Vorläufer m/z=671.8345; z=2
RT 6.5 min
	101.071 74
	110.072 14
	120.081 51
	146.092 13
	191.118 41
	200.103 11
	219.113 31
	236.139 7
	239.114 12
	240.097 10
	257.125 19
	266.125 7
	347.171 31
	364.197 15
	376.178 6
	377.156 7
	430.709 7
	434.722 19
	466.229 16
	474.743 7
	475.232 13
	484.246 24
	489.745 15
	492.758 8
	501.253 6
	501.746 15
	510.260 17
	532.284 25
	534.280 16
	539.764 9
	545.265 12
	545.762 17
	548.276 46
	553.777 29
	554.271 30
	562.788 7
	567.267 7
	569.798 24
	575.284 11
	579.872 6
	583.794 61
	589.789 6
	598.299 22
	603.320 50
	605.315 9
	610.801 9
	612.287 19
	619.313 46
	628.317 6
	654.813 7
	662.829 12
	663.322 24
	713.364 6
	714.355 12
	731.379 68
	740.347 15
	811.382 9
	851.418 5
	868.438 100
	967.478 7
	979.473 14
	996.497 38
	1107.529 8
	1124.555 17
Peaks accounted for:
532.284 y5
603.320 y6
731.379 y7
868.438 y8
434.722 y8 2+
996.497 y9
1124.555 y10
598.299 y11 2+
219.113 b2
347.171 b3
475.232 b4
612.287 b5
740.347 b6
811.382 b7
967.478 b8
484.246 b8 2+
548.276 b9 2+
583.794 b10 2+
619.313 b11 2+
713.364 y7-H2O
714.355 y7-NH3
851.418 y8-NH3
979.473 y9-NH3
489.745 y9-H2O 2+
1107.529 y10-NH3
553.777 y10-H2O 2+
554.271 y10-NH3 2+
589.789 y11-NH3 2+
539.764 b9-NH3 2+
575.284 b10-NH3 2+
610.801 b11-NH3 2+
191.118 a2
662.829 precursor-H2O 2+
663.322 precursor-NH3 2+
200.103 int AQ
257.125 int QQ
266.125 int QH
101.071 imm(Q)
110.072 imm(H)
120.081 imm(F)
Peptide call: FAQQHQARQAAS (99%)
Formula: C56H87N21O18
Calculated monoisotopic mass: 1341.6538 Da
Mass error: +0.5 ppm
Cleavages seen: 11 of 11
Protein: NADH dehydrogenase [ubiquinone] flavoprotein 1, mitochondrial (NDUFV1, P49821)
Position in protein: 453-464
Taxon: Homo sapiens
Residues the ladder does not order: none

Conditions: This one is from Homo sapiens. Experimental condition: material: ejaculated spermatozoa. Ions fragmented via HCD.